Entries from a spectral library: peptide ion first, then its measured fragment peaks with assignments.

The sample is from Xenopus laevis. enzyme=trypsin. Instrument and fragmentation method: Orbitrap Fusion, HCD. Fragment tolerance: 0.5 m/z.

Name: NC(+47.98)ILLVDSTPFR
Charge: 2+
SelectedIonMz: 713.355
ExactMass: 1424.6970
mz: [120.23,129.06,136.09,173.12,175.17,185.04,201.14,215.10,227.14,233.20,244.08,266.00,300.16,341.23,362.05,379.09,380.14,384.23,402.17,419.09,460.94,464.11,492.17,493.21,502.69,521.35,532.20,569.01,580.19,592.33,605.48,607.29,662.00,666.41,687.46,695.17,722.31,723.24,731.42,758.45,821.35,822.49,832.15,846.37,869.44,886.63,916.39,931.50,934.43,935.38,936.76,966.42,1004.20,1005.27,1012.68,1046.41,1047.49,1048.47,1145.58,1157.61,1164.53,1166.09,1174.55,1185.48,1219.24,1242.20,1250.63,1279.78,1281.18,1284.56,1303.46,1311.61,1326.74,1359.60,1370.87,1377.86,1412.56,1417.26,1418.03,1422.64,1428.17,1434.73]
intensity: [24,62,41,23,16,19,25,16,17,19,17,17,11,21,11,83,15,11,19,24,16,19,44,17,17,11,12,12,16,11,20,38,12,18,12,12,100,46,15,15,63,36,22,15,15,22,10,26,70,25,26,10,10,13,12,9,30,12,5,7,6,6,8,7,8,4,4,4,5,6,4,8,4,6,5,6,1,2,1,3,1,2]
label: [null,null,null,null,"y1",null,null,null,null,null,null,"b2",null,null,"b3-NH3","b3","b3 iso1",null,"y3-NH3 or y7-H2O++","y3",null,"a4","b4","b4 iso1",null,null,null,null,null,null,null,"y5",null,null,null,null,"y6","y6 iso1",null,null,"y7","y7 iso1",null,null,null,null,null,null,"y8","y8 iso1",null,null,null,null,null,null,"y9","y9 iso1",null,null,null,null,null,null,null,null,null,null,null,null,null,"y11",null,null,null,null,null,null,null,null,null,null]
Confidence in the match: probable, 90%